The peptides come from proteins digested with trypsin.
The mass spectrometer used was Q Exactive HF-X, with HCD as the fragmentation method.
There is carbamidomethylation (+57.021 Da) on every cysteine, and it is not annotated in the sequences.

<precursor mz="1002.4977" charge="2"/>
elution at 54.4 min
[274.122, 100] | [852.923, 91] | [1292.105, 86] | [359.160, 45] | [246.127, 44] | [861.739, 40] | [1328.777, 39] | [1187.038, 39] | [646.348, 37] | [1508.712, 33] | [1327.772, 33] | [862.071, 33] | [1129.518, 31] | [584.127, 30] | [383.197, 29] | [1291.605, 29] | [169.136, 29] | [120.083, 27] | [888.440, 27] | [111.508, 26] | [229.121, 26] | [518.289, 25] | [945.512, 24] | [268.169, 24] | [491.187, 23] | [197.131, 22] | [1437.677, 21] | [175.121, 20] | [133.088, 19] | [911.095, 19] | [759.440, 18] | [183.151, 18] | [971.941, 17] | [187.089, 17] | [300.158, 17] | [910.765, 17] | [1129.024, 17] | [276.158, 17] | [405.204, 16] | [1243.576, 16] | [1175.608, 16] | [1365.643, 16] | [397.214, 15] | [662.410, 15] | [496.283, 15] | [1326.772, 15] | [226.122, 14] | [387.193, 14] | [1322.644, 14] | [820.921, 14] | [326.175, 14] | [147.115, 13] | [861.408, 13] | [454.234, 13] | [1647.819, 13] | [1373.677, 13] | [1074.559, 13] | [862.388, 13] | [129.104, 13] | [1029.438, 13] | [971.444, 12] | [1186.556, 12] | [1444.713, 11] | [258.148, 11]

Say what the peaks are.
y14^2: 852.92
y5: 646.35
y12: 1508.71
int. DAPV: 383.20
y15^2: 888.44
b2: 229.12
y4: 518.29
y7: 945.51
int. APV: 268.17
y11: 1437.68
y6: 759.44
b3: 300.16
y2: 276.16
y3: 405.20
y9: 1175.61
b4: 397.21
b5: 496.28
y3-18: 387.19
y10: 1322.64
y14-64^2: 820.92
y1: 147.12
y11-64: 1373.68
y8: 1074.56
y1-18: 129.10
y12-64: 1444.71
y2-18: 258.15

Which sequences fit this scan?
IDAPVADM[+15.9949]TEWIQLEEK 0.99

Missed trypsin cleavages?
No, none.

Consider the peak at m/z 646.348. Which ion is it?
m/z 646.348 is due to y5, that is, the last 5 residues (QLEEK), charge 1+.

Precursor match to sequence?
The calculated value is m/z 1002.4852, and the resulting error is +12.5 ppm.

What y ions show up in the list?
y1, y2, y3, y4, y5, y6, y7, y8, y9, y10, y11, y12, y14 and y15.